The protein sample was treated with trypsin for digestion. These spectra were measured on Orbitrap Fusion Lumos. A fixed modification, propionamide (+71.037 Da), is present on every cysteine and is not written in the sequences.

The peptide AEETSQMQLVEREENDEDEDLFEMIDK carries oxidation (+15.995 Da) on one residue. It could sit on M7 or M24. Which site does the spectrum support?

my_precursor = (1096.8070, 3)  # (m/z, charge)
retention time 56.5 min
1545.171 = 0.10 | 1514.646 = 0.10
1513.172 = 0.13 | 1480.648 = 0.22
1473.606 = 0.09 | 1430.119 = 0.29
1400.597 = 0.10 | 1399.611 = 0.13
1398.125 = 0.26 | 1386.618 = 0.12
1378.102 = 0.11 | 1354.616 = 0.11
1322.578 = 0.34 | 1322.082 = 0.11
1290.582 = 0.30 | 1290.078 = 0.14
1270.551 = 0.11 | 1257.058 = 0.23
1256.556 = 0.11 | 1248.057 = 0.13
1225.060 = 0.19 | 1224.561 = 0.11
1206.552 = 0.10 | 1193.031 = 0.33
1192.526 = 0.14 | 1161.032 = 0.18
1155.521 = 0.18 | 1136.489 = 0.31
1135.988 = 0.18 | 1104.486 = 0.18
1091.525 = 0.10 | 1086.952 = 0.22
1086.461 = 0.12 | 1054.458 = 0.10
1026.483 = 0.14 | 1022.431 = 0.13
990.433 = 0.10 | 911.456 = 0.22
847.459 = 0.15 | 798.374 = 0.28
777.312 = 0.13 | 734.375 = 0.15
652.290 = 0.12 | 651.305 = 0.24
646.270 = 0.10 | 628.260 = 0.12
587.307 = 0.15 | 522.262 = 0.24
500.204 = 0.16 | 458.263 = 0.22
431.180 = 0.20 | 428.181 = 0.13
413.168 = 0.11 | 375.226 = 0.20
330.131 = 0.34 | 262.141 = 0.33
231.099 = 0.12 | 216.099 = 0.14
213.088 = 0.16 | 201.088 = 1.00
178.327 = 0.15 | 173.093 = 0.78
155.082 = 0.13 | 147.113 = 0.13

Ion(s) y4 at 522.262, y5 at 651.305 and y6 at 798.374: match for M24, no match for M7. M24 carries the modification: AEETSQMQLVEREENDEDEDLFEM(+15.99)IDK.

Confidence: 0.99
Fragment matches:
  147.113 y1
  262.141 y2
  375.226 y3
  522.262 y4
  651.305 y5
  798.374 y6
  911.456 y7
  1026.483 y8
  1155.521 y9
  1270.551 y10
  1399.611 y11
  1086.461 y17 2+
  1135.988 y18 2+
  1192.526 y19 2+
  1256.556 y20 2+
  1322.082 y21 2+
  201.088 b2
  330.131 b3
  431.180 b4
  646.270 b6
  777.312 b7
  458.263 y4-CH4SO
  587.307 y5-CH4SO
  734.375 y6-CH4SO
  847.459 y7-CH4SO
  1091.525 y9-CH4SO
  1206.552 y10-CH4SO
  1054.458 y17-CH4SO 2+
  1224.561 y20-CH4SO 2+
  1248.057 y20-NH3 2+
  1290.078 y21-CH4SO 2+
  413.168 b4-H2O
  500.204 b5-H2O
  628.260 b6-H2O
  173.093 a2
  213.088 int(ET-H2O)
  216.099 int(SQ)
  231.099 int(ET)
  1136.489 y18 2+ 13C
  1193.031 y19 2+ 13C
  1225.060 y20-CH4SO 2+ 13C
  1257.058 y20 2+ 13C
  1290.582 y21-CH4SO 2+ 13C